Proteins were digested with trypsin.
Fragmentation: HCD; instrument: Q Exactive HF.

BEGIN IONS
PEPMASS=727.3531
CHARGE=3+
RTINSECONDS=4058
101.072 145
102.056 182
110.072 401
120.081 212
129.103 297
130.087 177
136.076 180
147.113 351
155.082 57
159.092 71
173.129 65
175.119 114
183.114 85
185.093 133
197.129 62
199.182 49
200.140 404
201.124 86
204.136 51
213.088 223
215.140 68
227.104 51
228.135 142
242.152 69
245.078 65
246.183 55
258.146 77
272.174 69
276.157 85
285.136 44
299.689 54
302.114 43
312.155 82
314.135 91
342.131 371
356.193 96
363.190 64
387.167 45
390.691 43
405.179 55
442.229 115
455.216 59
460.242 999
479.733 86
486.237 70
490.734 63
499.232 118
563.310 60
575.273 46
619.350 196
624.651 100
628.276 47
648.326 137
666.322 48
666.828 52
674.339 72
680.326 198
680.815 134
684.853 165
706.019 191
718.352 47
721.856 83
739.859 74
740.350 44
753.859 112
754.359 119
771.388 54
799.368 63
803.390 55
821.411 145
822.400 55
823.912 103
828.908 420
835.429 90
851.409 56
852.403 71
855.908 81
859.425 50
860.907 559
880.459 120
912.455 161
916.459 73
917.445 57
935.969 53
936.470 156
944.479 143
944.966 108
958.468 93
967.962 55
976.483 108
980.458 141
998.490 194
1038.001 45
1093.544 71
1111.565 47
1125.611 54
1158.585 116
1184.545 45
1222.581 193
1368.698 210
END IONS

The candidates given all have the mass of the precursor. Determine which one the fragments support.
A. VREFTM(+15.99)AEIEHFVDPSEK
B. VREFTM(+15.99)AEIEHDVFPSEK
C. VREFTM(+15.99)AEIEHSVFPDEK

Answer: A
Matched b and y ion counts: 19 for A, 15 for B and 12 for C.

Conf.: very strong
Fragment matches:
- y4, 460.242
- b14^2, 860.907
- H immonium, 110.072
- y1, 147.113
- y1-18, 129.103
- F immonium, 120.081
- b11^2, 680.326
- b10, 1222.581
- p-64^3, 706.019
- E immonium, 102.056
- y1-17, 130.087
- y7, 821.411
- b8, 980.458
- b12^2 M+1, 754.359
- HFVD internal, 499.232
- b10-64, 1158.585
- y4-18, 442.229
- b12^2, 753.859
- y8, 958.468
- PSE internal, 314.135
- y8^2, 479.733
- y2, 276.157
- VDP internal, 312.155
- y2-18, 258.146
- b8-64, 916.459
- y6, 674.339
- b9, 1093.544
- b14-17^2, 852.403
- y3, 363.190
- b8^2, 490.734
- b7, 851.409
- b13^2, 803.390
- y5, 575.273
- b6^2, 390.691